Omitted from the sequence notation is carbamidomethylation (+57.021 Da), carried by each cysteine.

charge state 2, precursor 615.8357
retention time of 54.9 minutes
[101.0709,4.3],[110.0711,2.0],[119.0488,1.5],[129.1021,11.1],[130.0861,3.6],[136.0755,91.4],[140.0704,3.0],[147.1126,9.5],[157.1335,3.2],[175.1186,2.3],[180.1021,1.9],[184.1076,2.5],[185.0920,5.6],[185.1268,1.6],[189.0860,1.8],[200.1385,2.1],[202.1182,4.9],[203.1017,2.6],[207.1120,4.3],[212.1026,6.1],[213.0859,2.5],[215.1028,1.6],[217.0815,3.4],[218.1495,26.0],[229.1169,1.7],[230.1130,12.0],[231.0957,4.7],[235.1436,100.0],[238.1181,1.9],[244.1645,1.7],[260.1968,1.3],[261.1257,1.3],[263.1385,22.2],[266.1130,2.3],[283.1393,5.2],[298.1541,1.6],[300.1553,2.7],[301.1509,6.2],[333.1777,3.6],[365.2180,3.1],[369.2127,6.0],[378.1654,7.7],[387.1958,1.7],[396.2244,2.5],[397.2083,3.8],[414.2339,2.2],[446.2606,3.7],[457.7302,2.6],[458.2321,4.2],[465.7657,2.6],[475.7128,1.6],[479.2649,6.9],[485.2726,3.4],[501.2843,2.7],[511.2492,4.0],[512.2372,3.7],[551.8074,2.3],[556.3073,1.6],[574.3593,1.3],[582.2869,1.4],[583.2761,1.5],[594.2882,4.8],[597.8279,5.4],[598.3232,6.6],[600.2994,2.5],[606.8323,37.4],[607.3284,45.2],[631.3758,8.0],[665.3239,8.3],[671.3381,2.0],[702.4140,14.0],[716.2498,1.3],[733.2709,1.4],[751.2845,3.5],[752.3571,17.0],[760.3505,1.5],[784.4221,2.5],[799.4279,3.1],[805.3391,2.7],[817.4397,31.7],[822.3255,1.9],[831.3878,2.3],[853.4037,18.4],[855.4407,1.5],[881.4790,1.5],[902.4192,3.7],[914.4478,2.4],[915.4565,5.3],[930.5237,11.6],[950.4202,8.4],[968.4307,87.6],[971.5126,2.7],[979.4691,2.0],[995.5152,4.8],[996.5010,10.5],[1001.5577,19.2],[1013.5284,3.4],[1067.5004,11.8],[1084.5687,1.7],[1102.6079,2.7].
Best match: QTAIDAGKLDAK
Conf.: 99%
Mods: none; Formula: C52H91N15O19; Theoretical neutral mass: 1229.6616 Da; Mass error: -3.8 ppm; Share of listed intensity explained: 39%; Bond coverage: 11 of 11; Precursor neutral mass: 1229.657 Da; Cleavage: one end was not made by the enzyme; Order not shown by the fragments: none
Annotation: 101.0709 is a1, 129.1021 is y1-H2O, 130.0861 is y1-NH3, 147.1126 is y1, 200.1385 is y2-H2O, 202.1182 is a2, 212.1026 is b2-H2O, 213.0859 is b2-NH3, 218.1495 is y2, 230.1130 is b2, 283.1393 is b3-H2O, 300.1553 is int AID, 301.1509 is b3, 333.1777 is y3, 396.2244 is b4-H2O, 397.2083 is b4-NH3, 414.2339 is b4, 446.2606 is y4, 465.7657 is y9++, 501.2843 is y10++, 511.2492 is b5-H2O, 512.2372 is b5-NH3, 551.8074 is y11++, 574.3593 is y5, 582.2869 is b6-H2O, 583.2761 is b6-NH3, 600.2994 is b6, 606.8323 is p-H2O++, 607.3284 is p-NH3++, 631.3758 is y6, 702.4140 is y7, 799.4279 is y8-H2O, 817.4397 is y8, 881.4790 is b9-NH3, 930.5237 is y9, 995.5152 is b10-H2O, 996.5010 is b10-NH3, 1001.5577 is y10, 1013.5284 is b10, 1084.5687 is b11, 1102.6079 is y11

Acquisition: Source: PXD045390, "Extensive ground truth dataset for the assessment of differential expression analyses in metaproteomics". Enzyme: trypsin. Spectra were acquired by HCD fragmentation; the instrument was Orbitrap Exploris 480.